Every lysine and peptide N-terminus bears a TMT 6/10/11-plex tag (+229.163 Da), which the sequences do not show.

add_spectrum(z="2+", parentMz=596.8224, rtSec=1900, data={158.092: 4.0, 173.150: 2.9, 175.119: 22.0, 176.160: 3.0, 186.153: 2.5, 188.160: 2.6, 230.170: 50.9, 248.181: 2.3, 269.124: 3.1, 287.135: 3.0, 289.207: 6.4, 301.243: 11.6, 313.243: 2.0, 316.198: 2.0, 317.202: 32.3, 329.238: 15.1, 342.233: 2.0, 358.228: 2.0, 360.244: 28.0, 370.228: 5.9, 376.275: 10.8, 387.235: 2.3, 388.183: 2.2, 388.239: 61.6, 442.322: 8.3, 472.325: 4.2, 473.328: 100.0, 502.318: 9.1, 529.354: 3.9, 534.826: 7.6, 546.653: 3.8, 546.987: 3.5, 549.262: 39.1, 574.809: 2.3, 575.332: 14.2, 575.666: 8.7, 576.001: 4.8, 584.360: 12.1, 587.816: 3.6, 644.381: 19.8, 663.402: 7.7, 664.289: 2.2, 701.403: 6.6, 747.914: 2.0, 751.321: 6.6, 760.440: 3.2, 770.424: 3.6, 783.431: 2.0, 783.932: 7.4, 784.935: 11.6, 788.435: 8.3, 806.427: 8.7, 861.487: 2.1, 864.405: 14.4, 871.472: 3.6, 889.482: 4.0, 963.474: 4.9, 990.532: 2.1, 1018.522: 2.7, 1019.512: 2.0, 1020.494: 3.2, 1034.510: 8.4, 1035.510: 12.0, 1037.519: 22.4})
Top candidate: VLSDGSTER
Confidence: high
PTMs: only the fixed ones | Molecular formula: C46[13C]4H86N13[15N]O19 | Error: +0.4 ppm | Share of listed intensity explained: 36% | Cleavages seen: 8 of 8 | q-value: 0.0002 | Precursor neutral mass: 1191.630 Da | Residues whose order the peaks leave open: none
Marked peaks: 158.092 = y1-NH3; 175.119 = y1; 230.170 = whole tag; 287.135 = y2-NH3; 301.243 = a1; 329.238 = b1; 388.183 = y3-NH3; 442.322 = b2; 529.354 = b3; 549.262 = y5; 587.816 = p-H2O++; 644.381 = b4; 664.289 = y6; 701.403 = b5; 751.321 = y7; 760.440 = a6; 770.424 = b6-H2O; 788.435 = b6; 861.487 = a7; 864.405 = y8; 871.472 = b7-H2O; 889.482 = b7; 990.532 = a8; 1018.522 = b8

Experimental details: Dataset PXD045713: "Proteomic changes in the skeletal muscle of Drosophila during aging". The sample comes from Drosophila melanogaster. The sample: run type: fraction series; strain: w1118; material: thorax (skeletal muscle), male; mixed conditions: age 1 week and 8 weeks; fraction: 10. The proteins underwent trypsin digestion. Instrument: Orbitrap Fusion; fragmentation: HCD.